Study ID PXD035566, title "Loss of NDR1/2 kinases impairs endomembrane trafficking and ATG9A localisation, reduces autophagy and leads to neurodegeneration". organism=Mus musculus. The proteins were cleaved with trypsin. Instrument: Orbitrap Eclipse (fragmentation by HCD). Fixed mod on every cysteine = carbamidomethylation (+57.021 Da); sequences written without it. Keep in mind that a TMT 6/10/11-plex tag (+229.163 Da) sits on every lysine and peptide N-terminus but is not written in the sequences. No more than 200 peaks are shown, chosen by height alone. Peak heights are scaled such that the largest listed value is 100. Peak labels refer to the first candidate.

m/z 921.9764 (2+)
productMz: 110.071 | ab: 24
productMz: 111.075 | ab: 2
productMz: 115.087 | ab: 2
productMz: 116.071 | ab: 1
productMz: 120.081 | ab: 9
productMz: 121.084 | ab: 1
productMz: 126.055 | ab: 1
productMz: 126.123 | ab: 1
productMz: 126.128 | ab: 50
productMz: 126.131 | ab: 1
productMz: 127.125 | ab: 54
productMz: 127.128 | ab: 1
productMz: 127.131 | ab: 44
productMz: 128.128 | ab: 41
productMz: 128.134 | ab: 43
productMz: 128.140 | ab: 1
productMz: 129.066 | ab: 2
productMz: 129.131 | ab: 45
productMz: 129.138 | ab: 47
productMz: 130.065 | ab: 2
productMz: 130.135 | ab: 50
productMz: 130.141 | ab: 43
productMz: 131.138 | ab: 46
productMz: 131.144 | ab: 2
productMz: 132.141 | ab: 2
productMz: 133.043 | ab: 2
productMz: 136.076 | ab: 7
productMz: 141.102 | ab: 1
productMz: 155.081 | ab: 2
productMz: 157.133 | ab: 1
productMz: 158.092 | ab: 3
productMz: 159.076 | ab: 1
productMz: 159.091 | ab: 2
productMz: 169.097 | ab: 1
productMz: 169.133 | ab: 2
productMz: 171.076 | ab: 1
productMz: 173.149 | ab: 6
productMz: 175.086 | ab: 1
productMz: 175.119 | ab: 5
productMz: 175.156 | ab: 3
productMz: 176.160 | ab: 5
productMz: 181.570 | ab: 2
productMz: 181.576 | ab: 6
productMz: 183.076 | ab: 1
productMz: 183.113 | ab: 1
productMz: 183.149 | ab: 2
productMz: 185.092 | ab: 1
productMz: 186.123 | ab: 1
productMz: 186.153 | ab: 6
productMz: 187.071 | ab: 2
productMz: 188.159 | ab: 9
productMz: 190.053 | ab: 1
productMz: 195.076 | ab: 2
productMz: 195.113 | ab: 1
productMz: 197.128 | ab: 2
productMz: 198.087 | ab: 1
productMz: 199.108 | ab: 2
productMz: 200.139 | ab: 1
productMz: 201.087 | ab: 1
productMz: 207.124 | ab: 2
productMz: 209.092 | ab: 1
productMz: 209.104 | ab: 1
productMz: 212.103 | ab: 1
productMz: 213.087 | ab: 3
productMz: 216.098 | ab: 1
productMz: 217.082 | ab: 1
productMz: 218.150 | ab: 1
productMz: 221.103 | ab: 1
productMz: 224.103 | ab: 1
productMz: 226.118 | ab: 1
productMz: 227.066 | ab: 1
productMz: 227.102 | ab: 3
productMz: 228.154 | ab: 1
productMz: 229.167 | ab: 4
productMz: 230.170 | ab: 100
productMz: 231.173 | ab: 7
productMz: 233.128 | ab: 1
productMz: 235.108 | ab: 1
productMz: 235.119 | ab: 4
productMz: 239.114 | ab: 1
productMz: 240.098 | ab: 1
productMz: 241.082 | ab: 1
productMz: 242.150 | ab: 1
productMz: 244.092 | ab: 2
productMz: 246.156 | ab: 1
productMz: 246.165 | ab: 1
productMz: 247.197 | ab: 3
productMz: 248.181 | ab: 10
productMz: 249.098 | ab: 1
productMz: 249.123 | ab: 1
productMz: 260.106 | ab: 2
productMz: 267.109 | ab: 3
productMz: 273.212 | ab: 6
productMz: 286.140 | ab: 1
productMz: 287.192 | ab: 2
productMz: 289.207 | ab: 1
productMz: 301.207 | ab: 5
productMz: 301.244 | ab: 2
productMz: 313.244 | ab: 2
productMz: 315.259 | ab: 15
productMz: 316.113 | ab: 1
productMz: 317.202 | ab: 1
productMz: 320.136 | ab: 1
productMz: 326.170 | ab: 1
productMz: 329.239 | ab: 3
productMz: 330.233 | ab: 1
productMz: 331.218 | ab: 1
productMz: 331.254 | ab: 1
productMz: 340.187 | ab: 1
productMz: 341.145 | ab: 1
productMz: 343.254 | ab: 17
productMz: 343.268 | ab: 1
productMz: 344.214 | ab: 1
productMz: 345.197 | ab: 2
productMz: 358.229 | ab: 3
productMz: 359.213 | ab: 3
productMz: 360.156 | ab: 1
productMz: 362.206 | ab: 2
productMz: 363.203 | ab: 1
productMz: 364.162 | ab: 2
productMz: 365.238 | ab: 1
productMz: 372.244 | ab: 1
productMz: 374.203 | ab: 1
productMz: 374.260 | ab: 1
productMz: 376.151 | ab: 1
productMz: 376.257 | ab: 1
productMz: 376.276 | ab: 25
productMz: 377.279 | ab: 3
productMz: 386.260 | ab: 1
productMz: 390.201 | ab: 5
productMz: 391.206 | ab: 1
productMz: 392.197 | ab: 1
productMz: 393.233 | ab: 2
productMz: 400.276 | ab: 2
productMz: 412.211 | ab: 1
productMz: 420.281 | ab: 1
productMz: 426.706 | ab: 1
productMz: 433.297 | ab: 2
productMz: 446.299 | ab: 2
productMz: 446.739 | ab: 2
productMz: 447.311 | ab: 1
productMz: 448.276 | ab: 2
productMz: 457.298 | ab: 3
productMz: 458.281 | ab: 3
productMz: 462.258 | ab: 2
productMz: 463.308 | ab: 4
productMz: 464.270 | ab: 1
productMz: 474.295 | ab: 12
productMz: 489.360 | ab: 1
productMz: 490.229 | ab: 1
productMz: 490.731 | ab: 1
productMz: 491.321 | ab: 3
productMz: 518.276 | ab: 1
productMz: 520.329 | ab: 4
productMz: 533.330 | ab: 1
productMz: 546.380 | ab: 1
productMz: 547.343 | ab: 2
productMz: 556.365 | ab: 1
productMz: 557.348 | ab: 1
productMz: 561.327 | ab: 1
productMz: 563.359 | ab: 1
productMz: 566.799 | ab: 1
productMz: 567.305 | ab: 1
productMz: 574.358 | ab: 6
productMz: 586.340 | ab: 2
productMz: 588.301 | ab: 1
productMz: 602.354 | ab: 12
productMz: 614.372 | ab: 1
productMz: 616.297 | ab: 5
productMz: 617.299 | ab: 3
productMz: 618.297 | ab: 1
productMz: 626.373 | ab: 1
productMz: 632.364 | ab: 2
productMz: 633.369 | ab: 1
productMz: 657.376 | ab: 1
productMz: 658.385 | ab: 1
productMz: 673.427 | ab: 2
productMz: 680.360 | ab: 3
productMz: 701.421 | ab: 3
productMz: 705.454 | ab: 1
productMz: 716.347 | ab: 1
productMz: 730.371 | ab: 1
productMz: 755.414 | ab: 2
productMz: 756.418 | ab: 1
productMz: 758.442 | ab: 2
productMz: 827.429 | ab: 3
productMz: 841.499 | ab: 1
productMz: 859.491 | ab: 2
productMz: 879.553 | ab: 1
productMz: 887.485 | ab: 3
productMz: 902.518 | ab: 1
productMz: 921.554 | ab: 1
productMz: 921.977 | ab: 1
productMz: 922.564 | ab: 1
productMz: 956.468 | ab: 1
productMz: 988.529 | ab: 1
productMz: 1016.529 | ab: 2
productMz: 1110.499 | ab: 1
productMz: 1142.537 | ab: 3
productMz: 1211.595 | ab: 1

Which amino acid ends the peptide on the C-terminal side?
Lysine, i.e. K.

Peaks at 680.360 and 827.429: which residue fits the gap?
Here the gap is 147.069, a match for phenylalanine (F) with its residue mass of 147.068.

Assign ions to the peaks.
imm. F: 120.08
imm. F M+1: 121.08
reporter ion: 126.12
reporter ion: 126.13
reporter ion: 126.13
reporter ion: 127.13
reporter ion: 127.13
reporter ion: 127.13
reporter ion: 128.13
reporter ion: 128.13
reporter ion: 128.14
reporter ion: 129.13
reporter ion: 129.14
reporter ion: 130.14
reporter ion: 130.14
reporter ion: 131.14
reporter ion: 131.14
reporter ion M+1: 132.14
imm. C(cam): 133.04
cleaved tag: 230.17
cleaved tag M+1: 231.17
int. VGE: 286.14
a1: 315.26
int. GEE: 316.11
b1: 343.25
y1: 376.28
y1 M+1: 377.28
a2: 446.30
y2: 463.31
b2: 474.30
y3: 520.33
a3: 574.36
b3: 602.35
a4: 673.43
y4: 680.36
b4: 701.42
b5: 758.44
y5: 827.43
a6: 859.49
b6: 887.49
precursor++: 921.98
y6: 956.47
a7: 988.53
b7: 1016.53
y8: 1142.54

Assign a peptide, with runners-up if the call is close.
- LMQVGEEFCGSK [99%]

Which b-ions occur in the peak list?
b1, b2, b3, b4, b5, b6 and b7.

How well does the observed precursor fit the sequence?
Compared with the calculated m/z (921.9783), the error amounts to -2.1 ppm.